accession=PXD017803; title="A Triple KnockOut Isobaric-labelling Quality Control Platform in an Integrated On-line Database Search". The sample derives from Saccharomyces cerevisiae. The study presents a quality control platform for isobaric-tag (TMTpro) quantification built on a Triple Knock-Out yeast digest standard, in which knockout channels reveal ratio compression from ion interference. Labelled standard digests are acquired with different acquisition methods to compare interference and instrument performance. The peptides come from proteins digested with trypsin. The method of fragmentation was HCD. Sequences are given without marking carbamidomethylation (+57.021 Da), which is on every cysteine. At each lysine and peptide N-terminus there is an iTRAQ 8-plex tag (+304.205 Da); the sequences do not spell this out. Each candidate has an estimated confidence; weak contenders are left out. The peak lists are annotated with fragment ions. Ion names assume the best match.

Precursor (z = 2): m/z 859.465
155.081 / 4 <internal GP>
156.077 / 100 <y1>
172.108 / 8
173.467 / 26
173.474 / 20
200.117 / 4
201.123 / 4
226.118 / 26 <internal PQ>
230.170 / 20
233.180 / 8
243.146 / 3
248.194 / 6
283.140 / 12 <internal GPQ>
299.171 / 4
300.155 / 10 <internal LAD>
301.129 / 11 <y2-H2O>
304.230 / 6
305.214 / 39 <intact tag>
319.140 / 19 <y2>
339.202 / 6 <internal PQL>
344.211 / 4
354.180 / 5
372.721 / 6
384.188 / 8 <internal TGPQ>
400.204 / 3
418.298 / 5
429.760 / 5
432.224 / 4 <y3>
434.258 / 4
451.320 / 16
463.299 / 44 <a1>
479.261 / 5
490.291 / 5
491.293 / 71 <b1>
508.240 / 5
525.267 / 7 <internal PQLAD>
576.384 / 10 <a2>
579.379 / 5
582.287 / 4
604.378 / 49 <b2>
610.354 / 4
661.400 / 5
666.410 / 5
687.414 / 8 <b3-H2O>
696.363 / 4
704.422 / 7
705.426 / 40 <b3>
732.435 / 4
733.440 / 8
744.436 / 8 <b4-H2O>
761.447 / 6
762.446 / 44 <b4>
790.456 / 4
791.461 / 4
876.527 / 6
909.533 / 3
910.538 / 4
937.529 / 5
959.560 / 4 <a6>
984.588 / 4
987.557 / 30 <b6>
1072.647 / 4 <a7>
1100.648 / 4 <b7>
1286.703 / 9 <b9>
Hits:
1) WLTGPQLADLYH | 99%
Modifications: only the fixed ones
Molecular formula: C74[13C]7H120N19[15N]O21
Explained intensity: 69%
Specificity: one end was not made by the enzyme
Order taken from the database: P5-Q6, A8-D9